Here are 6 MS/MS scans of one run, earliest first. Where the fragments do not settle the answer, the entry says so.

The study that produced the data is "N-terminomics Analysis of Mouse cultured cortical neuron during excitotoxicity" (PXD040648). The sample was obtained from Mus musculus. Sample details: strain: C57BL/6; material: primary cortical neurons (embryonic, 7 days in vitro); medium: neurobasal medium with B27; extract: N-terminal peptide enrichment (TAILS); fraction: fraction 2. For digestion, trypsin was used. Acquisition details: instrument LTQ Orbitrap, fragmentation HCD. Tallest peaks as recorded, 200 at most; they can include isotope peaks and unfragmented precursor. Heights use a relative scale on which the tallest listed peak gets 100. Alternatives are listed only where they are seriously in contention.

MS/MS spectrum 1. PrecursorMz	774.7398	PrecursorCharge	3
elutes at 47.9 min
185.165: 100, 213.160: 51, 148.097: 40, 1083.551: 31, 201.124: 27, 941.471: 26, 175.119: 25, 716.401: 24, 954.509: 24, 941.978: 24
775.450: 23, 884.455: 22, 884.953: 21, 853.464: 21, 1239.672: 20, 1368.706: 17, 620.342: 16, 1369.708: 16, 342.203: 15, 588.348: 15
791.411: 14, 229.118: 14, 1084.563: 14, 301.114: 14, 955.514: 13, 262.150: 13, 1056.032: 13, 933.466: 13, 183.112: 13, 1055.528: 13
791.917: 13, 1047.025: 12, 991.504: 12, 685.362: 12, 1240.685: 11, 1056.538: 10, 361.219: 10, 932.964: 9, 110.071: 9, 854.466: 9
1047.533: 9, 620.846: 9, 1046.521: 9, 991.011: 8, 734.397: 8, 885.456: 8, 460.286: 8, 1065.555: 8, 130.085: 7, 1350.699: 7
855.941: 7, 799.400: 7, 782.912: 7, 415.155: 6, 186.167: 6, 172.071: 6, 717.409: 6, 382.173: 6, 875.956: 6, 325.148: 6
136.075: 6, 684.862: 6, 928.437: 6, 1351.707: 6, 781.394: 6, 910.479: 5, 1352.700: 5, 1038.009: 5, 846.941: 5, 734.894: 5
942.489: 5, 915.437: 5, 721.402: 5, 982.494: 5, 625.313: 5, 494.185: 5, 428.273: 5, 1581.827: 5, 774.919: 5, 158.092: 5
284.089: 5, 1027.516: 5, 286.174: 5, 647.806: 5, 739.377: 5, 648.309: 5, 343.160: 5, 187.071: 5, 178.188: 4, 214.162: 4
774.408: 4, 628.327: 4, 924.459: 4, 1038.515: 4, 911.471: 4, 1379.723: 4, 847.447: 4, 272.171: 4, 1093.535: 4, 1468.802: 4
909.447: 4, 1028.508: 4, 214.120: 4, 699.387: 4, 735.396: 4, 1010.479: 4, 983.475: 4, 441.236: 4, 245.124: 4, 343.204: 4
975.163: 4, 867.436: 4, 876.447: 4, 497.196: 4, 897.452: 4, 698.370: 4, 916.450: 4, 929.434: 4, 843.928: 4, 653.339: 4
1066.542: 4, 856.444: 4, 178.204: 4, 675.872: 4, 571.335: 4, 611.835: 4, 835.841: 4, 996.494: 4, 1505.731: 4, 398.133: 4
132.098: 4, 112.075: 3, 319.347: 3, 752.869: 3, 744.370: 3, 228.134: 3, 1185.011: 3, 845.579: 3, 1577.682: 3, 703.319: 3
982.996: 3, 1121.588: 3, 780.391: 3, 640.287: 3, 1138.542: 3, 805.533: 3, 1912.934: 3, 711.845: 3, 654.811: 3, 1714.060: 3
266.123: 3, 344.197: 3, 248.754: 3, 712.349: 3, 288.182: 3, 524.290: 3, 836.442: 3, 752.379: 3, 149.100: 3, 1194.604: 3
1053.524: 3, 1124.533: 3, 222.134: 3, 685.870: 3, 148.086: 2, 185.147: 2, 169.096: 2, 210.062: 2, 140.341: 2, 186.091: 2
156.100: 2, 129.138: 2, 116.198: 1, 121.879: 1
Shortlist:
* LVEVNGENVEK(me2)ETHQQVVSR: 0.90
Interpreted peaks: 110.07 (imm H), 158.09 (y_1-NH3), 172.07 (NG internal), 175.12 (y_1), 185.17 (a_2), 186.17 (a_2 isotope), 187.07 (GE internal), 201.12 (VE-CO internal), 213.16 (b_2), 214.12 (VN internal), 214.16 (b_2 isotope), 222.13 (y_4-NH3^2+), 228.13 (QV internal), 229.12 (VE internal), 245.12 (y_2-NH3), 262.15 (y_2), 266.12 (HQ internal), 286.17 (EK(me2) internal), 301.11 (NGE internal), 325.15 (EVN-H2O internal), 342.20 (b_3), 343.16 (EVN internal), 343.20 (b_3 isotope), 344.20 (y_3-NH3), 361.22 (y_3), 415.16 (NGEN internal), 460.29 (y_4), 588.35 (y_5), 611.84 (y_10-NH3^2+), 620.34 (b_11^2+), 620.85 (b_11^2+ isotope), 675.87 (y_11-H2O^2+), 684.86 (b_12^2+), 699.39 (y_6-NH3), 716.40 (y_6), 717.41 (y_6 isotope), 734.40 (y_12^2+), 734.89 (y_12^2+ isotope), 735.40 (y_12^2+ 2nd isotope), 782.91 (y_13-NH3^2+), 791.41 (y_13^2+), 791.92 (y_13^2+ isotope), 836.44 (y_7-NH3), 846.94 (y_14-H2O^2+), 847.45 (y_14-H2O^2+ isotope), 853.46 (y_7), 854.47 (y_7 isotope), 855.94 (y_14^2+), 856.44 (y_14^2+ isotope), 875.96 (y_15-NH3^2+), 884.46 (y_15^2+), 884.95 (y_15^2+ isotope), 885.46 (y_15^2+ 2nd isotope), 932.96 (y_16-NH3^2+), 933.47 (y_16-NH3^2+ isotope), 941.47 (y_16^2+), 941.98 (y_16^2+ isotope), 954.51 (y_8), 955.51 (y_8 isotope), 982.49 (y_17-NH3^2+), 983.00 (y_17-NH3^2+ isotope), 991.01 (y_17^2+), 991.50 (y_17^2+ isotope), 1046.52 (y_18-H2O^2+), 1047.03 (y_18-NH3^2+), 1047.53 (y_18-NH3^2+ isotope), 1055.53 (y_18^2+), 1056.03 (y_18^2+ isotope), 1056.54 (y_18^2+ 2nd isotope), 1065.56 (y_9-H2O), 1066.54 (y_9-NH3), 1083.55 (b_10), 1084.56 (b_10 isotope), 1239.67 (b_11), 1240.69 (b_11 isotope), 1350.70 (b_12-H2O), 1351.71 (b_12-H2O isotope), 1352.70 (b_12-H2O 2nd isotope), 1368.71 (b_12), 1369.71 (b_12 isotope), 1581.83 (y_13)

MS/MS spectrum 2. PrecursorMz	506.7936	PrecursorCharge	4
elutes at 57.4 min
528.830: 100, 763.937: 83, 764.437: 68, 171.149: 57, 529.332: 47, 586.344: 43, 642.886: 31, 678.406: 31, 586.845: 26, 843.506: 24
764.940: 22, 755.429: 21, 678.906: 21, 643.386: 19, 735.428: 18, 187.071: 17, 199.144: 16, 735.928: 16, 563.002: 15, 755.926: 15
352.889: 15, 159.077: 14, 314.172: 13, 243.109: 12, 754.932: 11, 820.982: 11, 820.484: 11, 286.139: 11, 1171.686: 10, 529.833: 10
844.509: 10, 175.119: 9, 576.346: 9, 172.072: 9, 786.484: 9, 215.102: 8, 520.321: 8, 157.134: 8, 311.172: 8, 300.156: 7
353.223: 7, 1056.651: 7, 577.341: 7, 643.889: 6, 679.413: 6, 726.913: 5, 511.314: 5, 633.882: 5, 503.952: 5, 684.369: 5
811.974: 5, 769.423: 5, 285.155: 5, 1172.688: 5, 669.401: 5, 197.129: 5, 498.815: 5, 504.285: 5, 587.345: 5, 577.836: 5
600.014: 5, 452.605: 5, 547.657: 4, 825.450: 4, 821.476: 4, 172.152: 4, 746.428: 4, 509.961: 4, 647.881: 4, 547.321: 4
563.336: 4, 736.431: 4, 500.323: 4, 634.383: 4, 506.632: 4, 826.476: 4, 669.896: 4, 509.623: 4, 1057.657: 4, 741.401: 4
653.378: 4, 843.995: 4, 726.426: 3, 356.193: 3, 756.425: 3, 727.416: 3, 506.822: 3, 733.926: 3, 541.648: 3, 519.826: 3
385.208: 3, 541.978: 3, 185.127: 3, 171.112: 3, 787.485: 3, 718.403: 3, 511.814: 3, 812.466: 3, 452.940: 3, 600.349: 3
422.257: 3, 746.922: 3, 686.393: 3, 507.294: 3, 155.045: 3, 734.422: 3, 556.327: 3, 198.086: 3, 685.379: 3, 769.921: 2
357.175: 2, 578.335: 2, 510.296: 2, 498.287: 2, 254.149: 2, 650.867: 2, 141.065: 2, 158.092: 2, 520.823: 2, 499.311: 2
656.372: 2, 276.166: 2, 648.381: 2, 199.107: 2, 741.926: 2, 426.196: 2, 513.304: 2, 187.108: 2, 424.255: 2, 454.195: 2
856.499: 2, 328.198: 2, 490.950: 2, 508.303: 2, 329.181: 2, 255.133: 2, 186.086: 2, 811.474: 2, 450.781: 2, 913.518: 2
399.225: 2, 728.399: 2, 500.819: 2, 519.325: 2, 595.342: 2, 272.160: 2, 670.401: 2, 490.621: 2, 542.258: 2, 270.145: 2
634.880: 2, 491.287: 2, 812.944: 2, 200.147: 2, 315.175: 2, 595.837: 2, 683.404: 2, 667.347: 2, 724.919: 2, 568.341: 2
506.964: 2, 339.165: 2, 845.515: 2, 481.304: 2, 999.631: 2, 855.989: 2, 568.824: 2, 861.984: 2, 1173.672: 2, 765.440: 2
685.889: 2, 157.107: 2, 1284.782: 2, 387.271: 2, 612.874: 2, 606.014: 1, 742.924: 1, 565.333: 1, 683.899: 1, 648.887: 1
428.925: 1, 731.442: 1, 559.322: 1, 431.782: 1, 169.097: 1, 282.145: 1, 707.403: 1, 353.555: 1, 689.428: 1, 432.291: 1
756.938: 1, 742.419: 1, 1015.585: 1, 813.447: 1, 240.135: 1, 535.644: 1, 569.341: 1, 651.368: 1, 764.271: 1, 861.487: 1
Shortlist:
* VVDALGNAIDGK(me2)GPIGSK(me2)TR: 0.90
Interpreted peaks: 157.11 (y_1-H2O), 157.13 (AL-CO internal), 158.09 (y_1-NH3), 159.08 (DA-CO internal), 171.11 (LG internal), 171.15 (a_2), 172.07 (GN internal), 172.15 (a_2 isotope), 175.12 (y_1), 185.13 (AL internal), 186.09 (NA internal), 187.07 (DA internal), 187.11 (VD-CO internal), 199.14 (b_2), 200.15 (b_2 isotope), 215.10 (VD internal), 243.11 (GNA internal), 276.17 (y_2), 285.16 (LGN internal), 286.14 (VDA internal), 300.16 (DAL internal), 314.17 (b_3), 315.18 (b_3 isotope), 329.18 (DGK(me2) internal), 352.89 (y_10^3+), 353.22 (y_10^3+ isotope), 353.56 (y_10^3+ 2nd isotope), 356.19 (ALGN internal), 357.18 (DALG internal), 385.21 (b_4), 399.23 (VDAL internal), 422.26 (y_8^2+), 428.93 (y_12^3+), 432.29 (y_3), 452.61 (y_13^3+), 452.94 (y_13^3+ isotope), 490.62 (y_14^3+), 500.32 (y_9^2+), 509.62 (y_15^3+), 509.96 (y_15^3+ isotope), 510.30 (y_15^3+ 2nd isotope), 519.33 (y_4), 519.83 (y_10-H2O^2+), 520.32 (y_10-NH3^2+), 520.82 (y_10-NH3^2+ isotope), 528.83 (y_10^2+), 529.33 (y_10^2+ isotope), 529.83 (y_10^2+ 2nd isotope), 547.32 (y_16^3+), 547.66 (y_16^3+ isotope), 559.32 (y_5-NH3), 576.35 (y_5), 577.34 (y_11-H2O^2+), 586.34 (y_11^2+), 586.85 (y_11^2+ isotope), 587.35 (y_11^2+ 2nd isotope), 633.88 (y_12-H2O^2+), 634.38 (y_12-H2O^2+ isotope), 634.88 (y_12-H2O^2+ 2nd isotope), 642.89 (y_12^2+), 643.39 (y_12^2+ isotope), 643.89 (y_12^2+ 2nd isotope), 669.40 (y_13-H2O^2+), 669.90 (y_13-H2O^2+ isotope), 670.40 (y_13-H2O^2+ 2nd isotope), 678.41 (y_13^2+), 678.91 (y_13^2+ isotope), 679.41 (y_13^2+ 2nd isotope), 689.43 (y_6), 726.43 (y_14-H2O^2+), 726.91 (y_14-NH3^2+), 727.42 (y_14-NH3^2+ isotope), 735.43 (y_14^2+), 735.93 (y_14^2+ isotope), 736.43 (y_14^2+ 2nd isotope), 754.93 (y_15-H2O^2+), 755.43 (y_15-NH3^2+), 755.93 (y_15-NH3^2+ isotope), 756.43 (y_15-NH3^2+ 2nd isotope), 763.94 (y_15^2+), 764.44 (y_15^2+ isotope), 764.94 (y_15^2+ 2nd isotope), 765.44 (y_15^2+ 3rd isotope), 786.48 (y_7), 787.49 (y_7 isotope), 811.47 (y_16-H2O^2+), 820.48 (y_16^2+), 820.98 (y_16^2+ isotope), 826.48 (y_8-NH3), 843.51 (y_8), 844.51 (y_8 isotope), 845.52 (y_8 2nd isotope), 913.52 (y_18^2+), 999.63 (y_9), 1056.65 (y_10), 1057.66 (y_10 isotope), 1171.69 (y_11), 1172.69 (y_11 isotope)

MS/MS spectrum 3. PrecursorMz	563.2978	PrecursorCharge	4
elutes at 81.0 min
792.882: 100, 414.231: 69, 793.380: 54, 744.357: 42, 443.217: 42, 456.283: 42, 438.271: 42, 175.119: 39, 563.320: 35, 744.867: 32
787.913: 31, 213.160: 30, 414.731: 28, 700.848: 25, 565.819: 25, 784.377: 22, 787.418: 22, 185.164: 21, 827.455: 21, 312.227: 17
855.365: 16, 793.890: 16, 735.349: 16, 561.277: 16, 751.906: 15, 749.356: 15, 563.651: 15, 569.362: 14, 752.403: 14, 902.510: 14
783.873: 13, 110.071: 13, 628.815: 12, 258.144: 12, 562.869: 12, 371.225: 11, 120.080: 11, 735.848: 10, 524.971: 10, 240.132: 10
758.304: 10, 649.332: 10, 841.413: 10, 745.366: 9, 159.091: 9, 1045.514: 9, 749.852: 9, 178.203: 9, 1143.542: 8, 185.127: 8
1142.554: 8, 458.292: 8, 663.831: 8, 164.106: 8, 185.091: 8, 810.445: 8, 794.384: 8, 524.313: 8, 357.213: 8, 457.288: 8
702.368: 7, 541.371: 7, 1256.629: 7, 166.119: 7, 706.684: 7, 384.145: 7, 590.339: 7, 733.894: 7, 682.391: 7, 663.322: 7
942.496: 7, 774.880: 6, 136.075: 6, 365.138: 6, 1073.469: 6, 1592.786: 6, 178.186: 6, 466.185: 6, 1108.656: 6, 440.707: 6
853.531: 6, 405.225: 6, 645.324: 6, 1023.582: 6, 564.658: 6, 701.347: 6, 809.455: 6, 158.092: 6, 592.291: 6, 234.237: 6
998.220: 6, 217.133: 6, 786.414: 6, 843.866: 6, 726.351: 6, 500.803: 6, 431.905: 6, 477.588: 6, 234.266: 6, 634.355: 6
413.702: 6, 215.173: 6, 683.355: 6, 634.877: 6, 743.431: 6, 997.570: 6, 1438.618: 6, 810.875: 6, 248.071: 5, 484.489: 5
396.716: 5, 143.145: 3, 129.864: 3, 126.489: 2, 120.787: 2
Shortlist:
* VLVSGLPPSGSWQDLK(me2)DHMR: 0.85
* none of these: 0.15
Interpreted peaks: 110.07 (imm H), 158.09 (y_1-NH3), 159.09 (imm W), 175.12 (y_1), 185.09 (PS internal), 185.16 (a_2), 213.16 (b_2), 240.13 (SGL-H2O internal), 258.14 (SGL internal), 312.23 (b_3), 357.21 (LVSG internal), 405.23 (y_6-H2O^2+), 414.23 (y_6^2+), 414.73 (y_6^2+ isotope), 438.27 (b_5-H2O), 443.22 (y_3), 456.28 (b_5), 457.29 (b_5 isotope), 541.37 (a_6), 561.28 (y_14^3+), 569.36 (b_6), 628.82 (y_9^2+), 663.32 (y_10-H2O^2+), 700.85 (y_11^2+), 701.35 (y_11^2+ isotope), 735.35 (y_12-H2O^2+), 735.85 (y_12-H2O^2+ isotope), 744.36 (y_12^2+), 783.87 (y_13-H2O^2+), 784.38 (y_13-NH3^2+), 792.88 (y_13^2+), 793.38 (y_13^2+ isotope), 809.46 (y_6-H2O), 827.46 (y_6), 841.41 (y_14^2+), 942.50 (y_7), 1256.63 (y_9)

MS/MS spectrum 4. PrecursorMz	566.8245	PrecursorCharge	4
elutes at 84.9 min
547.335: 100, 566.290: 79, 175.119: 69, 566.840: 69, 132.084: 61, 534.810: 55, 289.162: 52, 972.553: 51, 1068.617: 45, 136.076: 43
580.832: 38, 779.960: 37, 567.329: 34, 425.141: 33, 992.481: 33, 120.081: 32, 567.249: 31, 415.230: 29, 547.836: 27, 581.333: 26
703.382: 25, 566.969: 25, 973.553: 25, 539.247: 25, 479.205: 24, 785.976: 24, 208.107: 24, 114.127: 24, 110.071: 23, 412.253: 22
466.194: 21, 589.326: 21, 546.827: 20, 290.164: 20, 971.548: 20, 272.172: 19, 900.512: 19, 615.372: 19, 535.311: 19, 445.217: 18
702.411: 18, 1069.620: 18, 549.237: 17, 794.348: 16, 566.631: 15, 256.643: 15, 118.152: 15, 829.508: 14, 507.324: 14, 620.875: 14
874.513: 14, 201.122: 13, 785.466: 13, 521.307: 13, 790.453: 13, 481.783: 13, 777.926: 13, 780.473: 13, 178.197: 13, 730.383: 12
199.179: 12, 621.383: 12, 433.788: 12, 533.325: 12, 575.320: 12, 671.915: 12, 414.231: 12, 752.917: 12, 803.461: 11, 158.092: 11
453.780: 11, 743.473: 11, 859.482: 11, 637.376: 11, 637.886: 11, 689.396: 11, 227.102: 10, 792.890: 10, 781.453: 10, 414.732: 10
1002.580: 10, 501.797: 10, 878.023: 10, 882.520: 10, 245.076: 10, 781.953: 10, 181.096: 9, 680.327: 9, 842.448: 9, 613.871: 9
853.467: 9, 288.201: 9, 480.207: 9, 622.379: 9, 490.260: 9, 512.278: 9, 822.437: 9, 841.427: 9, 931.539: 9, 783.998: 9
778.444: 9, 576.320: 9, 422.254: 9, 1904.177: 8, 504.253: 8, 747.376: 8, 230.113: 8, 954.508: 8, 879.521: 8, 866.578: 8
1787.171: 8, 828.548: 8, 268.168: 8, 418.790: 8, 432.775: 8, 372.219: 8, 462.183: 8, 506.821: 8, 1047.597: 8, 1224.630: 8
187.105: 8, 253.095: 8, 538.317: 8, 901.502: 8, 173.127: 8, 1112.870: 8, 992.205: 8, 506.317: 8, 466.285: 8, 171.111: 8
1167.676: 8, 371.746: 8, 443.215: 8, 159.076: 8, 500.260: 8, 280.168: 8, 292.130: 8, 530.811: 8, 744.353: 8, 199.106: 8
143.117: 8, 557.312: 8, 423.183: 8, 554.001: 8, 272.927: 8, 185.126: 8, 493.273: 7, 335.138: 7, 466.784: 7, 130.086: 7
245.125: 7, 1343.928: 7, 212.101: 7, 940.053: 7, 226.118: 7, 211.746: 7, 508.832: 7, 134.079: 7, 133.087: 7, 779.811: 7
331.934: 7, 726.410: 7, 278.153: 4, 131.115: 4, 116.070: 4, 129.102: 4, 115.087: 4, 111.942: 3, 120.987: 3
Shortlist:
* (me2)-VGINYQPPTVVPGGDLAK(me2)VQR: 0.40
* none of these: 0.60
Interpreted peaks: 136.08 (imm Y), 158.09 (y_1-NH3), 175.12 (y_1), 185.13 (b_2), 212.10 (PGG internal), 371.75 (y_6^2+), 412.25 (b_4), 521.31 (y_15^3+), 534.81 (y_10^2+), 535.31 (y_10^2+ isotope), 557.31 (b_5-H2O), 575.32 (b_5), 576.32 (b_5 isotope), 703.38 (b_6), 781.45 (y_15^2+), 781.95 (y_15^2+ isotope), 971.55 (y_9), 972.55 (b_19-H2O^2+), 1068.62 (y_10), 1069.62 (y_10 isotope), 1167.68 (y_11)

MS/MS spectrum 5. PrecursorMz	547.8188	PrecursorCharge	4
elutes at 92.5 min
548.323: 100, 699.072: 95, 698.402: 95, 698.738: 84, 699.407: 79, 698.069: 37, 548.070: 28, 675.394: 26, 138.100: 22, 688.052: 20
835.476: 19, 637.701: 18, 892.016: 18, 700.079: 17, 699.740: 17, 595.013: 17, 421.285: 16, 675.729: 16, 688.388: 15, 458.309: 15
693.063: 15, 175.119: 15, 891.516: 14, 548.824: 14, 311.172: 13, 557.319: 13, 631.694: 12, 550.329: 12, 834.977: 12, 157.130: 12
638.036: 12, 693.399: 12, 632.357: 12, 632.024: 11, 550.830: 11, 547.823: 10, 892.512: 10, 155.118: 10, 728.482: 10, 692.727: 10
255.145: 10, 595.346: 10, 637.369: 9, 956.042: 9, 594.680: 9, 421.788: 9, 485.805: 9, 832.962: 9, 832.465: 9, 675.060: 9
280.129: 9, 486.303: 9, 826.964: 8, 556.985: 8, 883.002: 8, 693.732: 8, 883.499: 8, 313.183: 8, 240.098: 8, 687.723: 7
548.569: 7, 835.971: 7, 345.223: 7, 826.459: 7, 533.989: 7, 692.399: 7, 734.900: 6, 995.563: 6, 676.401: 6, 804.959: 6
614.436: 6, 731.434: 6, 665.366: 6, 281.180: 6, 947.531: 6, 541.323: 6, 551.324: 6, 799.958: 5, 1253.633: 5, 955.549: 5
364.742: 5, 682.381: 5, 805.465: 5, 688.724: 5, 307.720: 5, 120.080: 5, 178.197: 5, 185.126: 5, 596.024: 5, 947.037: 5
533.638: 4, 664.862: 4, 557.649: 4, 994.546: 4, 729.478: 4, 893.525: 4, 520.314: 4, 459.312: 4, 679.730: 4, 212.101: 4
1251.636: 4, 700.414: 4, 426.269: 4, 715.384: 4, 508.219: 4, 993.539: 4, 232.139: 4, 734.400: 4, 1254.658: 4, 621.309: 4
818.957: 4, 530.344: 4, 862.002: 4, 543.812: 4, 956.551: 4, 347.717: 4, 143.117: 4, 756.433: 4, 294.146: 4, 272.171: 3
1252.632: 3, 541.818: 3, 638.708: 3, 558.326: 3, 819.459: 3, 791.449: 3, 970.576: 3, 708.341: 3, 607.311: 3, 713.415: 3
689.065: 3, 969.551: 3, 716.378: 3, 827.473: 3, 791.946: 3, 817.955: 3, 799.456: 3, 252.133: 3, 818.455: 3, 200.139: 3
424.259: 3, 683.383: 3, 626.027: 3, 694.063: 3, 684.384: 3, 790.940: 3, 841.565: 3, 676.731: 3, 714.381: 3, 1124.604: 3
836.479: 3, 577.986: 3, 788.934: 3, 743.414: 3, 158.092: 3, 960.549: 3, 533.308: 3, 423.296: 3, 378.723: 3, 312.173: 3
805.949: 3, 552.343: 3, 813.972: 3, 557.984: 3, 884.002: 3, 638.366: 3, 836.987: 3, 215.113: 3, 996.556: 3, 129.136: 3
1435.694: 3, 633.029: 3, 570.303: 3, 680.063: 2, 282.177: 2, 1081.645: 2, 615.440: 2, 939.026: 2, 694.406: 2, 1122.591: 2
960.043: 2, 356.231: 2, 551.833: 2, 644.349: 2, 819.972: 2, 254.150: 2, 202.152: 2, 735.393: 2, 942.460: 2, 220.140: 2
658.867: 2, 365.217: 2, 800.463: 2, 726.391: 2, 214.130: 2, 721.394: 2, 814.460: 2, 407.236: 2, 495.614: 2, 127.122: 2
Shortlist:
* (me2)-HLQLAIRNDEELNK(me2)LLGR: 0.90
Interpreted peaks: 158.09 (y_1-NH3), 175.12 (y_1), 214.13 (y_2-H2O), 215.11 (y_2-NH3), 232.14 (y_2), 307.72 (y_5^2+), 345.22 (y_3), 356.23 (y_6-NH3^2+), 364.74 (y_6^2+), 407.24 (b_3), 421.29 (y_7^2+), 421.79 (y_7^2+ isotope), 426.27 (LQLA internal), 458.31 (y_4), 459.31 (y_4 isotope), 485.81 (y_8^2+), 486.30 (y_8^2+ isotope), 495.61 (y_12^3+), 533.31 (y_13^3+), 533.64 (y_13^3+ isotope), 541.32 (y_9-H2O^2+), 541.82 (y_9-NH3^2+), 547.82 (p^4+), 550.33 (y_9^2+), 550.83 (y_9^2+ isotope), 556.99 (y_14^3+), 557.32 (y_14^3+ isotope), 557.65 (y_14^3+ 2nd isotope), 557.98 (y_14^3+ 3rd isotope), 594.68 (y_15^3+), 595.01 (y_15^3+ isotope), 595.35 (y_15^3+ 2nd isotope), 614.44 (y_5), 615.44 (y_5 isotope), 637.37 (y_16^3+), 637.70 (y_16^3+ isotope), 638.04 (y_16^3+ 2nd isotope), 638.37 (y_16^3+ 3rd isotope), 664.86 (y_11^2+), 665.37 (y_11^2+ isotope), 675.06 (y_17^3+), 728.48 (y_6), 729.48 (y_6 isotope), 734.40 (y_12-NH3^2+), 734.90 (y_12-NH3^2+ isotope), 790.94 (y_13-NH3^2+), 799.46 (y_13^2+), 799.96 (y_13^2+ isotope), 800.46 (y_13^2+ 2nd isotope), 826.46 (y_14-NH3^2+), 826.96 (y_14-NH3^2+ isotope), 827.47 (y_14-NH3^2+ 2nd isotope), 834.98 (y_14^2+), 835.48 (y_14^2+ isotope), 835.97 (y_14^2+ 2nd isotope), 836.48 (y_14^2+ 3rd isotope), 841.57 (y_7), 883.00 (y_15-NH3^2+), 883.50 (y_15-NH3^2+ isotope), 884.00 (y_15-NH3^2+ 2nd isotope), 891.52 (y_15^2+), 892.02 (y_15^2+ isotope), 892.51 (y_15^2+ 2nd isotope), 947.04 (y_16-NH3^2+), 947.53 (y_16-NH3^2+ isotope), 955.55 (y_16^2+), 956.04 (y_16^2+ isotope), 956.55 (y_16^2+ 2nd isotope), 1081.65 (y_9-H2O)

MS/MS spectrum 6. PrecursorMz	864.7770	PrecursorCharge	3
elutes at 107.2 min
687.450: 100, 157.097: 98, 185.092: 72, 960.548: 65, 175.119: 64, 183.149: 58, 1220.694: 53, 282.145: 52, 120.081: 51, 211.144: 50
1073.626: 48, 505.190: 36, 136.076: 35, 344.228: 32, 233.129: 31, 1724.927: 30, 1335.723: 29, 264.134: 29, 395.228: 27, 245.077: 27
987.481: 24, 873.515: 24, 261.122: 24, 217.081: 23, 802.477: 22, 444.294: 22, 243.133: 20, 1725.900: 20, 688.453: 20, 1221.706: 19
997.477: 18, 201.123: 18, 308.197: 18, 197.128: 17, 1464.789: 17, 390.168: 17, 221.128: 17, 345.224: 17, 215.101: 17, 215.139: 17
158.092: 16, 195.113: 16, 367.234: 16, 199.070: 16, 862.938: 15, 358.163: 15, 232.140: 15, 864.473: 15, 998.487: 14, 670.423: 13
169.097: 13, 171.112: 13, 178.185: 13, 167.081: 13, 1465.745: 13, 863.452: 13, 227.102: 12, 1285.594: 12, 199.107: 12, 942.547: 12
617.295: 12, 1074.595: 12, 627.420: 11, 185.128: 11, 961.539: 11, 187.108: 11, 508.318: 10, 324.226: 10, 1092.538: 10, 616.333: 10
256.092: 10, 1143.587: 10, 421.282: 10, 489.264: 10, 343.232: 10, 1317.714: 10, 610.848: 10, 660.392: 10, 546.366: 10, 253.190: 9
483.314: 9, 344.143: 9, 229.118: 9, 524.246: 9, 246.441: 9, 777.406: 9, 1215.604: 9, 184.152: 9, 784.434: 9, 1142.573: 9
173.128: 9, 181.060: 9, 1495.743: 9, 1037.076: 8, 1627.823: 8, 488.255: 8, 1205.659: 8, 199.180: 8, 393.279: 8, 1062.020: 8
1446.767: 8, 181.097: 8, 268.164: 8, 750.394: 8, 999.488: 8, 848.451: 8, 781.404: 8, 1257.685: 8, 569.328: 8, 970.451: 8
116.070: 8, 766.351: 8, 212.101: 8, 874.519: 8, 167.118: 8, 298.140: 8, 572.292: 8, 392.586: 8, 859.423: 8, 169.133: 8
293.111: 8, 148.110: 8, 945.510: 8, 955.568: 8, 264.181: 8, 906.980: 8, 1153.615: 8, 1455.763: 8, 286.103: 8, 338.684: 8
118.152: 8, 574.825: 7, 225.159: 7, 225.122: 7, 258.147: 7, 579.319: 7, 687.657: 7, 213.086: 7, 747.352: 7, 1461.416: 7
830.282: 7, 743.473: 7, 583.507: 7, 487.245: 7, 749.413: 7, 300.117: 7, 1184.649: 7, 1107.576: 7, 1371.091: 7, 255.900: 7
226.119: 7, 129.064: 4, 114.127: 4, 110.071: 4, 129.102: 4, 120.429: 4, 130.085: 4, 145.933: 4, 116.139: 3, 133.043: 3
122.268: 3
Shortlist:
* SPPLLGSESPYEDFLSADSK(me2)VLGR: 0.90
Interpreted peaks: 120.08 (imm F), 136.08 (imm Y), 157.10 (a_2), 158.09 (y_1-NH3), 167.08 (b_2-H2O), 167.12 (PP-CO internal), 171.11 (LG internal), 173.13 (LS-CO internal), 175.12 (y_1), 183.15 (PL-CO internal), 184.15 (PL-CO internal isotope), 185.09 (b_2), 195.11 (PP internal), 199.07 (SE-H2O internal), 201.12 (LS internal), 211.14 (PL internal), 217.08 (SE internal), 232.14 (y_2), 233.13 (PY-CO internal), 245.08 (ED internal), 258.15 (LGS internal), 261.12 (PY internal), 264.13 (b_3-H2O), 282.15 (b_3), 293.11 (YE internal), 308.20 (PPL internal), 324.23 (PLL internal), 343.23 (SK(me2)V internal), 344.23 (y_6^2+), 345.22 (y_3), 367.23 (a_4), 390.17 (PYE internal), 395.23 (b_4), 421.28 (PPLL internal), 444.29 (y_4), 505.19 (PYED internal), 508.32 (b_5), 610.85 (y_11^2+), 670.42 (y_6-NH3), 687.45 (y_6), 688.45 (y_6 isotope), 781.40 (b_8), 802.48 (y_7), 862.94 (y_15^2+), 873.52 (y_8), 874.52 (y_8 isotope), 942.55 (y_9-H2O), 960.55 (y_9), 1073.63 (y_10), 1220.69 (y_11), 1221.71 (y_11 isotope), 1317.71 (y_12-H2O), 1335.72 (y_12), 1446.77 (y_13-H2O), 1627.82 (y_14)